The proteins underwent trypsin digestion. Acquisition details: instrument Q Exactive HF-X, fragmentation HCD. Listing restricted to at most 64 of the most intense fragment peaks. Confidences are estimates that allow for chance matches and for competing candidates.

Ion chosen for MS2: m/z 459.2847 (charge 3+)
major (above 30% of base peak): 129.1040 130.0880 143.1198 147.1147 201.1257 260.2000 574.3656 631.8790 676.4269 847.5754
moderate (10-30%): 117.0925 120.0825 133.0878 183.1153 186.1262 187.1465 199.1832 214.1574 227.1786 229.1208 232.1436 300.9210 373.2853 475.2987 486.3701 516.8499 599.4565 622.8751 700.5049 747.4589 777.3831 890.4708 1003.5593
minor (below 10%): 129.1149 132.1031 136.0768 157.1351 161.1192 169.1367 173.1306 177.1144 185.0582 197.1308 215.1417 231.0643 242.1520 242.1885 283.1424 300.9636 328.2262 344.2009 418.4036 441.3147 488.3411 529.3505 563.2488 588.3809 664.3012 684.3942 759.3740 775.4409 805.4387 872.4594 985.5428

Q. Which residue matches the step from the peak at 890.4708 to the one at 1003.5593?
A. Delta = 113.0885; match: leucine or isoleucine (L/I) (residue mass 113.0841).

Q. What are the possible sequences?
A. {"LDDGKFTLLIIK": "99%"}

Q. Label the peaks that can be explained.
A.
mz,ion
129.1040,y1-H2O
147.1147,y1
631.8790,y11(2+)
260.2000,y2
847.5754,y7
201.1257,a2
130.0880,y1-NH3
574.3656,y10(2+)
120.0825,immonium F
186.1262,int(GK)
229.1208,b2
516.8499,y9(2+)
700.5049,y6
373.2853,y3
890.4708,b8
486.3701,y4
1003.5593,b9
199.1832,int(LL-CO)
599.4565,y5
227.1786,int(LL)
187.1465,y3(2+)
777.3831,b7
622.8751,y11-H2O(2+)
475.2987,int(FTLL)
215.1417,int(TL)
242.1885,y2-H2O
441.3147,int(TLLI)
328.2262,int(TLL)
759.3740,b7-H2O
488.3411,y8(2+)
872.4594,b8-H2O
197.1308,int(TL-H2O)
231.0643,int(DD)
985.5428,b9-H2O

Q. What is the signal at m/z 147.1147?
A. The ion observed at m/z 147.1147 is y1. It represents the last residue (K), charge 1+.